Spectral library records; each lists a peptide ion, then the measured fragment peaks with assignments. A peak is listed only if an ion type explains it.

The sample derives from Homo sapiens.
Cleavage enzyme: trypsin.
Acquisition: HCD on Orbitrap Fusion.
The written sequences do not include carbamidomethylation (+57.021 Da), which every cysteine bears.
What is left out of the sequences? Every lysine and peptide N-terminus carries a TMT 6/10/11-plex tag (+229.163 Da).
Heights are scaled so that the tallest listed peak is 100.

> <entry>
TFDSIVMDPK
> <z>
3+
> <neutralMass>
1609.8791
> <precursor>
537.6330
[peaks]
120.080   7 [immonium F], 203.120   5 [internal VM-28], 230.169   31 [tag ion],
231.115   3 [internal VM], 237.167   21 [y(2)^2+], 247.074   4 [internal MD],
331.218   5 [b(1)], 376.274   36 [y(1)], 473.327   100 [y(2)],
478.283   5 [b(2)], 570.344   3 [y(3)-18], 588.349   8 [y(3)],
593.309   39 [b(3)], 652.349   6 [a(4)], 662.332   15 [b(4)-18],
680.341   63 [b(4)], 719.389   6 [y(4)], 765.433   18 [a(5)],
775.418   3 [b(5)-18], 793.428   33 [b(5)], 892.496   7 [b(6)]
Confidence: 99%

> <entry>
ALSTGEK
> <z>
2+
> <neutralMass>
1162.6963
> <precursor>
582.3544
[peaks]
230.169   100 [tag ion], 273.212   25 [a(1)], 301.206   51 [b(1)],
376.275   32 [y(1)], 386.297   9 [a(2)], 414.291   28 [b(2)],
501.322   17 [b(3)], 505.318   4 [y(2)], 562.338   21 [y(3)],
573.349   8 [precursor-18^2+], 574.372   5 [a(4)], 602.374   11 [b(4)],
663.383   20 [y(4)], 732.398   3 [y(5)-18], 750.419   33 [y(5)],
760.437   8 [a(6)], 788.429   14 [b(6)], 863.506   19 [y(6)]
Confidence: 99%

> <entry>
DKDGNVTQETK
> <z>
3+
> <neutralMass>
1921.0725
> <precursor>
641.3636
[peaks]
230.112   7 [internal TQ], 230.170   83 [tag ion], 345.195   17 [b(1)],
351.730   5 [b(2)^2+], 358.711   8 [y(4)-18^2+], 376.275   37 [y(1)],
409.244   78 [b(3)^2+], 437.756   7 [b(4)^2+], 477.323   58 [y(2)],
494.776   100 [b(5)^2+], 530.313   78 [internal KDG], 544.310   38 [b(6)^2+],
585.824   20 [b(7)-18^2+], 588.346   8 [y(3)-18], 594.832   28 [b(7)^2+],
606.364   52 [y(3)], 635.361   15 [precursor-18^3+], 635.690   34 [precursor-17^3+],
649.861   11 [b(8)-18^2+], 658.864   21 [b(8)^2+], 716.405   8 [y(4)-18],
717.399   15 [y(4)-17], 723.385   23 [b(9)^2+], 734.422   41 [y(4)],
789.447   11 [y(10)^2+], 817.463   19 [y(5)-18], 835.472   53 [y(5)],
934.534   7 [y(6)], 988.552   23 [b(5)], 1031.540   5 [y(7)-17],
1105.606   20 [y(8)], 1171.641   5 [b(7)-17], 1188.671   6 [b(7)]
Confidence: 99%

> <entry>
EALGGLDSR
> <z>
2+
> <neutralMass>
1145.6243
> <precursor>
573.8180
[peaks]
158.092   13 [y(1)-17], 175.118   19 [y(1)], 230.169   76 [tag ion],
244.138   2 [y(2)-18], 245.124   11 [y(2)-17], 262.150   100 [y(2)],
331.215   9 [a(1)], 359.211   16 [b(1)], 360.151   3 [y(3)-17],
402.253   4 [a(2)], 430.246   15 [b(2)], 515.339   3 [a(3)],
543.335   11 [b(3)], 564.815   4 [precursor-18^2+], 600.355   6 [b(4)],
604.300   3 [y(6)], 657.374   19 [b(5)], 717.396   2 [y(7)],
742.468   3 [a(6)], 770.457   5 [b(6)], 788.429   10 [y(8)],
885.486   23 [b(7)], 972.508   2 [b(8)]
Confidence: 99%